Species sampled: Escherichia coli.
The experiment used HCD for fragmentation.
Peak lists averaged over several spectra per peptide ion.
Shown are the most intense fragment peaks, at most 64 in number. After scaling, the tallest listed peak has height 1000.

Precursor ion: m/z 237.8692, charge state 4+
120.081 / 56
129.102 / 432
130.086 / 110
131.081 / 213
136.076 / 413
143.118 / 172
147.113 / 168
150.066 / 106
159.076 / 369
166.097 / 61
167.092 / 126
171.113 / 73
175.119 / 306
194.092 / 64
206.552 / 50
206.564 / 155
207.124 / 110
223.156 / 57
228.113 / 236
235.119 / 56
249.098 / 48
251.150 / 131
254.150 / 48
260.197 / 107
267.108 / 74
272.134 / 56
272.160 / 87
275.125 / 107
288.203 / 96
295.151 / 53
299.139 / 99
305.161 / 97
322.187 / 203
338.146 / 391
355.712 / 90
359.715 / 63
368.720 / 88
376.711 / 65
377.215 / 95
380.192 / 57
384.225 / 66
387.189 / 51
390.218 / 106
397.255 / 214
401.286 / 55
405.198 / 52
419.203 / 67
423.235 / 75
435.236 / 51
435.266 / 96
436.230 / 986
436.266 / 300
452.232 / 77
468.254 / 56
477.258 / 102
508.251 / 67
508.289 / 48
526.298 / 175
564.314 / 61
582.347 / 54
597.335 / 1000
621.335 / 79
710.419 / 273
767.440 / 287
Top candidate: T[+79.9663]GIAEHIK
Probability: 99%
Not ruled out: none found
Formula: C38H66N11O15P
Intensity explained: 35%
Bond coverage: 7 of 7
Source protein: 5-methyltetrahydropteroyltriglutamate--homocysteine methyltransferase (metE, P25665)
Residues: 459-466
Protein's organism: Escherichia coli
Order taken from the database: none
Assignments:
147.11: y1 +K
260.20: y2 +I
397.26: y3 +H
526.30: y4 +E
597.34: y5 +A
710.42: y6 +I
355.71: y6++
767.44: y7 +G
384.23: y7++
129.10: y1-H2O
130.09: y1-NH3
508.29: y4-H2O
254.15: b3-H3PO4
338.15: AEH internal
380.19: EHI internal